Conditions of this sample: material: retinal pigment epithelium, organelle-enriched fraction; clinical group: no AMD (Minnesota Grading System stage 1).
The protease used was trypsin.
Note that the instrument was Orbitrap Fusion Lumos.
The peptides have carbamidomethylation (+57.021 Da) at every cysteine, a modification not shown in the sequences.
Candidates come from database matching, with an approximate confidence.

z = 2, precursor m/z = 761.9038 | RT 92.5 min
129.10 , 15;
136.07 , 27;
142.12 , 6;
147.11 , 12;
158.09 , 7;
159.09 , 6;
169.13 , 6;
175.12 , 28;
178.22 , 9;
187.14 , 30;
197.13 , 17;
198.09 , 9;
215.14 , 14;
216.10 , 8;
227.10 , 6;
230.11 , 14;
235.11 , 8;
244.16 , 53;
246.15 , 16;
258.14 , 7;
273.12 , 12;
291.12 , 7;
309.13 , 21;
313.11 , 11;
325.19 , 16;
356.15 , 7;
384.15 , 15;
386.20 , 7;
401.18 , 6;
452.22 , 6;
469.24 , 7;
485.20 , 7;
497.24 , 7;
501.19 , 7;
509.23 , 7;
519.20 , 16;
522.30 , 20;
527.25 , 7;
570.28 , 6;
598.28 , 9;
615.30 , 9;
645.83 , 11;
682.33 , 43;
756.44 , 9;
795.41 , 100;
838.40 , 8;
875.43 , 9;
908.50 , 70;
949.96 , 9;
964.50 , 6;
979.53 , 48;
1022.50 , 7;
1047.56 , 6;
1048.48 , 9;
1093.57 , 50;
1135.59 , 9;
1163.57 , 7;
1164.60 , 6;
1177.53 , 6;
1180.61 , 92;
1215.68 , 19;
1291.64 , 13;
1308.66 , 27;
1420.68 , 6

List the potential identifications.
ITQSNAILCYIAR (near certain, 99%)

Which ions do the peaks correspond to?
136.07 immonium Y
158.09 y1-NH3
175.12 y1
187.14 a2
197.13 b2-H2O
198.09 QS-H2O internal
215.14 b2
216.10 QS internal
230.11 TQ internal
246.15 y2
273.12 SNA internal
325.19 b3-H2O
401.18 QSNA internal
522.30 y4
598.28 b6-NH3
615.30 b6
645.83 y11-H2O^2+
682.33 y5
795.41 y6
908.50 y7
979.53 y8
1093.57 y9
1163.57 y10-NH3
1180.61 y10
1291.64 y11-NH3
1308.66 y11

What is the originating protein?
Glutathione S-transferase Mu 4 (GSTM4, Q03013), residues 70 to 82 (other genes whose proteins hold it: 1).